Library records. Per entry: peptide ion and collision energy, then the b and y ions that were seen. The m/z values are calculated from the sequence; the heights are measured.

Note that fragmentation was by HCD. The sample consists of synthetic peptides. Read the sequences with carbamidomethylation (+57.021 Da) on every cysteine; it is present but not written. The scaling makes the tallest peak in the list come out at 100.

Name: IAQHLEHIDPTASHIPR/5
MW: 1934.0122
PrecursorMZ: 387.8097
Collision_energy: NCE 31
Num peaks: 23
175.1190 39 y1
185.1284 3 b2
261.6610 42 y4++
272.1717 100 y2
305.1770 16 y5++
340.6956 13 y6++
385.2558 59 y3
391.2194 9 y7++
415.2194 18 b7++
415.2229 18 y11+++
439.7458 59 y8++
450.2459 8 b4
497.2592 17 y9++
522.3147 40 y4
529.2749 9 b9++
541.6181 13 y14+++
609.3467 40 y5
622.3307 9 y11++
680.3839 36 y6
781.4315 29 y7
829.4315 4 b7
878.4843 24 y8
993.5112 9 y9

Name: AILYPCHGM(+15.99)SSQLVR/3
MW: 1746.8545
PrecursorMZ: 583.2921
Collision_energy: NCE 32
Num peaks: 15
175.1190 7 y1
185.1284 31 b2
298.2125 9 b3
515.3300 2 y4
515.7585 19 y9++
595.7739 9 y10++
602.3621 2 y5
644.3003 100 y11++
689.3940 5 y6
725.8319 26 y12++
782.3740 9 y13++
893.4509 13 y8
1030.5099 7 y9
1190.5405 2 y10
1287.5933 4 y11

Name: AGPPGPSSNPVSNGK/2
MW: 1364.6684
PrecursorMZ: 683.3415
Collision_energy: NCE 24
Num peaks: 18
147.1128 12 y1
204.1343 18 y2
226.1186 34 b3
318.1772 11 y3
380.1928 27 b5
405.2092 28 y4
493.7487 11 y10++
564.2776 6 b7
570.7858 100 y12++
601.3304 31 y6
651.3097 8 b8
715.3734 6 y7
765.3526 16 b9
961.4738 21 b11
986.4902 34 y10
1043.5116 14 y11
1048.5059 5 b12
1140.5643 29 y12

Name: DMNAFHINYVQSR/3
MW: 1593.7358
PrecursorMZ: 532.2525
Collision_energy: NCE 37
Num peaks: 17
175.1190 15 y1
247.0747 12 b2
262.1510 11 y2
361.1176 5 b3
390.2096 32 y3
432.1548 1 b4
489.2780 21 y4
508.7672 37 y8++
582.3015 9 y9++
617.8200 5 y10++
652.3413 23 y5
674.8415 9 y11++
766.3842 100 y6
879.4683 89 y7
943.4091 1 b8
1016.5272 34 y8
1163.5956 5 y9

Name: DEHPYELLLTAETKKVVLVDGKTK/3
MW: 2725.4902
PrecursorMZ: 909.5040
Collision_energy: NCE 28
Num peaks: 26
147.1128 6 y1
248.1605 12 y2
382.1357 94 b3
433.2769 25 y4
543.8477 6 y10++
548.3038 15 y5
606.3008 4 b10++
647.3723 8 y6
658.4190 9 y12++
760.4564 11 y7
771.2944 5 b6
859.5247 12 y8
884.9594 11 b15++
922.0668 8 y17++
934.4937 11 b16++
958.5931 15 y9
978.6088 5 y18++
984.0278 13 b17++
997.4625 8 b8
1040.5698 5 b18++
1086.6881 13 y10
1090.1041 4 b19++
1110.5466 7 b9
1124.6617 10 y20++
1147.6176 6 b20++
1173.1881 100 y21++

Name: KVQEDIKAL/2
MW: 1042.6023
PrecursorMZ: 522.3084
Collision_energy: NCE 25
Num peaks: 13
132.1019 10 y1
203.1390 40 y2
331.2340 15 y3
421.2425 6 b7++
444.3181 26 y4
456.7611 100 b8++
485.2718 11 b4
559.3450 4 y5
600.2988 37 b5
713.3828 52 b6
841.4778 45 b7
912.5149 3 b8
915.5146 18 y8

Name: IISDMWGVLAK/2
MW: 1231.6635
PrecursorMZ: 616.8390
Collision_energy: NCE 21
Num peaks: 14
147.1128 4 y1
227.1754 36 b2
244.1656 4 y5++
314.2074 4 b3
331.2340 4 y3
429.2344 3 b4
487.3239 5 y5
503.7549 3 y9++
560.2970 5 y10++
673.4032 5 y6
804.4437 4 y7
919.4706 7 y8
1006.5026 100 y9
1119.5867 6 y10

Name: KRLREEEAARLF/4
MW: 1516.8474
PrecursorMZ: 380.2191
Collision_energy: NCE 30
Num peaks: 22
166.0863 20 y1
253.6579 1 y4++
271.4961 2 b6+++
277.6979 1 b4++
279.1703 6 y2
289.1765 2 y5++
314.5103 9 b7+++
338.1893 2 b8+++
342.2192 3 b5++
374.1964 1 y9+++
406.7405 23 b6++
413.9021 73 b10+++
435.2714 48 y3
451.5967 4 b11+++
463.9247 1 y11+++
471.2618 68 b7++
506.3085 100 y4
506.7803 20 b8++
542.2989 5 b9++
577.3456 28 y5
617.3329 1 y10++
706.3882 1 y6

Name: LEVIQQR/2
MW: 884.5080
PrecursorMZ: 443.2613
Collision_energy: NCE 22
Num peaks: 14
175.1190 3 y1
243.1339 88 b2
272.6637 1 y4++
303.1775 8 y2
322.1979 11 y5++
342.2024 25 b3
386.7192 3 y6++
431.2361 31 y3
455.2864 4 b4
544.3202 45 y4
583.3450 1 b5
643.3886 100 y5
711.4036 1 b6
772.4312 15 y6

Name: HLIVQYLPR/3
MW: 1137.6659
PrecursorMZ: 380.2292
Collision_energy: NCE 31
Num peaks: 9
175.1190 71 y1
251.1503 100 b2
272.1717 94 y2
364.2343 97 b3
385.2558 38 y3
463.3027 44 b4
548.3191 67 y4
591.3613 12 b5
676.3777 10 y5

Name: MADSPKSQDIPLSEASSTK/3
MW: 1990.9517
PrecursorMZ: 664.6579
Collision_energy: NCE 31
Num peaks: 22
147.1128 8 y1
248.1605 2 y2
335.1925 3 y3
405.1439 7 b4
422.2245 6 y4
460.2402 77 y9++
480.7082 10 b9++
493.2617 11 y5
537.2502 3 b10++
585.7766 4 b11++
622.3043 8 y6
630.2916 2 b6
709.3363 47 y7
745.8885 2 y14++
794.4149 29 y15++
822.4203 21 y8
845.3822 3 b8
919.4731 100 y9
960.4091 53 b9
1032.5571 2 y10
1073.4932 21 b10
1362.6747 3 y13

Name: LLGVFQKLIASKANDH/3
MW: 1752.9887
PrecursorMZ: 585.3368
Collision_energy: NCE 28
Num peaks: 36
156.0768 15 y1
227.1754 26 b2
271.1037 2 y2
284.1969 12 b3
292.6430 1 y5++
336.1590 4 y6++
371.6776 4 y7++
383.2653 4 b4
385.1466 2 y3
393.7473 1 b7++
428.2196 2 y8++
450.2893 3 b8++
456.1837 8 y4
484.7616 1 y9++
506.8313 1 b9++
530.3337 1 b5
548.8091 4 y10++
584.2787 4 y5
612.8384 4 y11++
649.9134 1 b12++
658.3923 1 b6
671.3107 8 y6
685.4319 1 b13++
686.3726 31 y12++
735.9068 6 y13++
742.3478 15 y7
764.4175 100 y14++
786.4872 5 b7
799.9669 4 b15++
820.9596 15 y15++
855.4319 6 y8
899.5713 5 b8
968.5160 4 y9
1012.6553 1 b9
1083.6925 1 b10
1096.6110 1 y10

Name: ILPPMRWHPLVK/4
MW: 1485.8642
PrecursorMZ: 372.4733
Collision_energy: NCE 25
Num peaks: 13
147.1128 7 y1
227.1754 6 b2
228.6627 6 y4++
246.1812 3 y2
359.2653 1 y3
388.5551 7 y9+++
420.9060 100 y10+++
456.3181 6 y4
458.6007 1 y11+++
516.2840 6 b8++
533.8026 3 y8++
582.3290 57 y9++
630.8553 6 y10++